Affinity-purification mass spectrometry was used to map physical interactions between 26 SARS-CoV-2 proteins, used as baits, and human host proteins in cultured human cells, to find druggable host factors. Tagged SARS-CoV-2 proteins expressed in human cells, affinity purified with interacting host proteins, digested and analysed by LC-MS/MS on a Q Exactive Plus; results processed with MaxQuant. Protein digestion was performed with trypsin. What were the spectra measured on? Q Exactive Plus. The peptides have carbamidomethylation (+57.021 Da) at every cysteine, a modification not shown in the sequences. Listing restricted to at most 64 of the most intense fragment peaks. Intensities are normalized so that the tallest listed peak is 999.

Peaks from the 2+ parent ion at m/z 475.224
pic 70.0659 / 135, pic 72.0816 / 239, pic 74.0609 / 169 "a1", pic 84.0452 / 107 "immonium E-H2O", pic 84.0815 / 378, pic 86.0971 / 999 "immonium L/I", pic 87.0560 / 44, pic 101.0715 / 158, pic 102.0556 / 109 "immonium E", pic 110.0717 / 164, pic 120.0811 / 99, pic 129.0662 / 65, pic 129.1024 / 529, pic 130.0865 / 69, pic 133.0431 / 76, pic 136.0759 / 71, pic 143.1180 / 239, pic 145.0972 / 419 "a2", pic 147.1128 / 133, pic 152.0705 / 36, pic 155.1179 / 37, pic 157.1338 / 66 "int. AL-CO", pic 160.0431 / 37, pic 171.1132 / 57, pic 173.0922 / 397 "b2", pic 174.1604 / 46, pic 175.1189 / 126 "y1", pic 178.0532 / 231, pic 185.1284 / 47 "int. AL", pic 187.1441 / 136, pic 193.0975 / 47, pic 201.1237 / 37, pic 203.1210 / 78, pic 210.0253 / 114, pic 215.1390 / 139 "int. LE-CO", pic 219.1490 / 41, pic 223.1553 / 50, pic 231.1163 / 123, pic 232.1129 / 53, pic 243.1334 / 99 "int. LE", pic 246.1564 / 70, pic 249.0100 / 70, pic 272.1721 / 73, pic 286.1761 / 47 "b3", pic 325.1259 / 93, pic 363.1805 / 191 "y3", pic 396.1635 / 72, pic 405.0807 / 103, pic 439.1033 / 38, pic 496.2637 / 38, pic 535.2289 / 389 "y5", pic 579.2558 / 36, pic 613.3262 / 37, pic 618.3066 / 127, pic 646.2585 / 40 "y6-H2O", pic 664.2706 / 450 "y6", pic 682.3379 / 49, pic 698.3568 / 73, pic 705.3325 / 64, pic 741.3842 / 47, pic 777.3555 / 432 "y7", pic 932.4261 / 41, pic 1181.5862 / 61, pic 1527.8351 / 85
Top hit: TALEGDGMR, 0.99
Molecular formula: C37H64N12O15S; Matched intensity: 47%; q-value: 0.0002